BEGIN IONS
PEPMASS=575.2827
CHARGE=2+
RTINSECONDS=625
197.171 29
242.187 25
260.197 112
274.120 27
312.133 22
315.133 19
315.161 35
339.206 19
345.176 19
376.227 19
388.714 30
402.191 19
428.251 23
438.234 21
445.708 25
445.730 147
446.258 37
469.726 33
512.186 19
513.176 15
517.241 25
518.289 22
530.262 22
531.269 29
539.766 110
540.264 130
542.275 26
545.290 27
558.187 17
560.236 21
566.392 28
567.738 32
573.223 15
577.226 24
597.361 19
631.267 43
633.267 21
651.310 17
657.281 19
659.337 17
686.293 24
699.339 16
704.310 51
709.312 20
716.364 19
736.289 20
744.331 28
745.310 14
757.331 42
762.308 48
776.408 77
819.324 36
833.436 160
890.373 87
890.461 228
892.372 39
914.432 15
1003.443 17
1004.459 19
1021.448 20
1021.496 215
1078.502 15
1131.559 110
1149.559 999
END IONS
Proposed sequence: AGMGGSDKADLK (99%)
Molecular formula: C46H80N14O18S
Calculated mass: 1148.5496 Da
Error: +1.1 ppm
Bonds covered: 8 of 11
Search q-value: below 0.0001
Source protein: Peptidyl-prolyl cis-trans isomerase (BruAb1_1099, Q57D44)
Protein's organism: Brucella abortus
Residues the ladder does not order: S6-K8, A9-D10
Annotated peaks: [(1149.559, "precursor"), (890.461, "y9"), (1021.496, "y10"), (833.436, "y8"), (445.730, "y9++"), (540.264, "y11++ isotope"), (260.197, "y2"), (539.766, "y11++"), (890.373, "b10"), (776.408, "y7"), (704.310, "b8"), (757.331, "b9-H2O"), (446.258, "y4"), (388.714, "y7++"), (242.187, "y2-H2O"), (686.293, "b8-H2O"), (428.251, "y4-H2O"), (1004.459, "y10-NH3"), (558.187, "b7-H2O"), (1003.443, "b11"), (1078.502, "y11")]

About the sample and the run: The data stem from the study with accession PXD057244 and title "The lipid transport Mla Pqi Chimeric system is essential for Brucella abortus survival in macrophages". Taxon: Brucella abortus. The peptides come from proteins digested with trypsin. For these measurements the instrument was timsTOF Pro.